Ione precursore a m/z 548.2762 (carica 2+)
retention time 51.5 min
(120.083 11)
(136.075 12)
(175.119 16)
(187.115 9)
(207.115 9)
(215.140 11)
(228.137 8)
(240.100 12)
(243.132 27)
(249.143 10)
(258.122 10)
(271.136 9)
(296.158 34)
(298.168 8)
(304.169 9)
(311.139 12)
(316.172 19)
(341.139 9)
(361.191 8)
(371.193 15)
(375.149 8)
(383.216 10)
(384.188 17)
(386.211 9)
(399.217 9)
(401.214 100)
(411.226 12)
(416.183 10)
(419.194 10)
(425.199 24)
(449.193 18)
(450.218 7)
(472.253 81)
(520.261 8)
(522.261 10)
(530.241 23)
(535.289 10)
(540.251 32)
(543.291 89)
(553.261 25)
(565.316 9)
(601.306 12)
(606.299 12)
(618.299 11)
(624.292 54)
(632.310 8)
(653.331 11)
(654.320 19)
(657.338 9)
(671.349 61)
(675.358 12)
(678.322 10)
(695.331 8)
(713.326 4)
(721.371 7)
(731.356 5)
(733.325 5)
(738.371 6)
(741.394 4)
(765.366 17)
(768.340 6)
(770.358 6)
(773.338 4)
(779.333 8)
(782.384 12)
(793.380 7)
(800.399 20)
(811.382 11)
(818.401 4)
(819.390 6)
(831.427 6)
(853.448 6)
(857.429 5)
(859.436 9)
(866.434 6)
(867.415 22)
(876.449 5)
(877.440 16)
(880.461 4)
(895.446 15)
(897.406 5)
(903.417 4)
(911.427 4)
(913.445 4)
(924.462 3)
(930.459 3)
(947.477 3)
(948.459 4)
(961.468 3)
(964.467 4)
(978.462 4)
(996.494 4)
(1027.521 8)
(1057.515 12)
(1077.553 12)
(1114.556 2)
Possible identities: {"(-17.03)-QALEQAAPER": "almost certain, 99%"}
Modifications: cyclisation to pyroglutamate on the N-terminus
Molecular formula: C46H74N14O17
Calculated mass: 1094.5356 Da
Intensity explained: 51%
Bonds covered: 6 of 9
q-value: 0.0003
Residues the ladder does not order: Q1-L3, P8-E9
Interpreted peaks:
401.214,y3
543.291,y5
472.253,y4
671.349,y6
624.292,b6
296.158,b3
243.132,int(LE)
553.261,b5
425.199,b4
800.399,y7
654.320,y6-NH3
384.188,y3-NH3
175.119,y1
895.446,y8-H2O
371.193,int(LEQ)
782.384,y7-H2O
606.299,b6-H2O
653.331,y6-H2O
215.140,int(LE-CO)
678.322,b7-NH3
695.331,b7
903.417,b9-H2O

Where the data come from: Proteolysis: trypsin. Source instrument: TripleTOF 5600.